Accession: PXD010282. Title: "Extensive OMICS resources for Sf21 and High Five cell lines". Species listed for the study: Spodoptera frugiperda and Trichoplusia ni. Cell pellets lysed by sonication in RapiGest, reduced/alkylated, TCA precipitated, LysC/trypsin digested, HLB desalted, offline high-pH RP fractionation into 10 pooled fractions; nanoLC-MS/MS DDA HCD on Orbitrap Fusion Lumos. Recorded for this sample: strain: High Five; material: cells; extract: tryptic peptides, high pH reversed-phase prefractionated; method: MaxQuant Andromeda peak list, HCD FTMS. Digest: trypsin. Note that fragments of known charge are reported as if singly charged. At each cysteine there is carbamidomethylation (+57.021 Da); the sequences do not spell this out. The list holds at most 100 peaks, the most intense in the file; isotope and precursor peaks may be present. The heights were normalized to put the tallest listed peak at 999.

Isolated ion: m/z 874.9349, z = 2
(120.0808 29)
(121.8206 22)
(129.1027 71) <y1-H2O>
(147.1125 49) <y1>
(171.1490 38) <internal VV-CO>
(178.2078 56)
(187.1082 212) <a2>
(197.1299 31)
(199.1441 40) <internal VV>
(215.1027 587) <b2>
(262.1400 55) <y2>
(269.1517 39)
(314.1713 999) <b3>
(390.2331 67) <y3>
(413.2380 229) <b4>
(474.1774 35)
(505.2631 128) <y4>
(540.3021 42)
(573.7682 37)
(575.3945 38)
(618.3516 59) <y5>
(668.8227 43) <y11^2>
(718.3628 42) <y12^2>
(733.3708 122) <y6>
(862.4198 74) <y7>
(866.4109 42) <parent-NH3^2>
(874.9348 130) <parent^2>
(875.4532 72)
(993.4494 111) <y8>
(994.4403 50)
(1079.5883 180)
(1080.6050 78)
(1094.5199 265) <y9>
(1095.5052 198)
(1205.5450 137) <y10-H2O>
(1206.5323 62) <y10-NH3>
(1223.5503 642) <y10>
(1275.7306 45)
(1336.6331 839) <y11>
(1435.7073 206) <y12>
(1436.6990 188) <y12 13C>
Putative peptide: DVVVLETMEDIDKDK - 99%
Mods: none
Molecular formula: C74H125N17O29S
Calculated mass: 1747.8550 Da
Precursor error: +0.2 ppm
Matched intensity: 85%
Bond coverage: 13 of 14
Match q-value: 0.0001
Organism: Trichoplusia ni